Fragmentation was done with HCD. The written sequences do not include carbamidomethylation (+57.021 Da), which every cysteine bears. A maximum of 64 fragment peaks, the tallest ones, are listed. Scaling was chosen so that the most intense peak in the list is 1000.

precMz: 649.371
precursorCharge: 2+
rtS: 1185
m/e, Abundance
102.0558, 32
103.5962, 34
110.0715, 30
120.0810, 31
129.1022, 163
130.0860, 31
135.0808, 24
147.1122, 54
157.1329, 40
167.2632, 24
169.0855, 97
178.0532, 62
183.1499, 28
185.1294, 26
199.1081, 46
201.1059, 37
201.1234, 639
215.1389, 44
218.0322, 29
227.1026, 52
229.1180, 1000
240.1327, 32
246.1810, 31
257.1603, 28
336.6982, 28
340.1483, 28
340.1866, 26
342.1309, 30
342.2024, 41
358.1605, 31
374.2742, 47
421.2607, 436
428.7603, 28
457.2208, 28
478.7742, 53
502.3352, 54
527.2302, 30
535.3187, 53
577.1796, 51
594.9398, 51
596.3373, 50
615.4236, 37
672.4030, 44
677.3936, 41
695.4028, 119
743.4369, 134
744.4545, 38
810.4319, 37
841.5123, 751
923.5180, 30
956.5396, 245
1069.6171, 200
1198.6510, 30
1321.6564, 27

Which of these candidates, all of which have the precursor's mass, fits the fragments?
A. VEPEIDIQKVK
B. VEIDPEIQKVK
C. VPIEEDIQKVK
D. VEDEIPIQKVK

Pick B, VEIDPEIQKVK. Totals of matched b and y ions: 9 for A, 16 for B, 6 for C and 9 for D.

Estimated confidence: 0.99
Annotation:
102.0558	immonium E
129.1022	y1-H2O
130.0860	y1-NH3
147.1122	y1
199.1081	int(PE-CO)
201.1234	a2
227.1026	int(PE)
229.1180	b2
246.1810	y2
257.1603	int(QK)
340.1483	int(EID-H2O)
340.1866	int(PEI)
342.1309	int(DPE)
342.2024	b3
358.1605	int(EID)
374.2742	y3
421.2607	y7(2+)
457.2208	b4
478.7742	y8(2+)
502.3352	y4
535.3187	y9(2+)
596.3373	int(PEIQK)
615.4236	y5
695.4028	int(PEIQKV)
744.4545	y6
841.5123	y7
956.5396	y8
1069.6171	y9
1198.6510	y10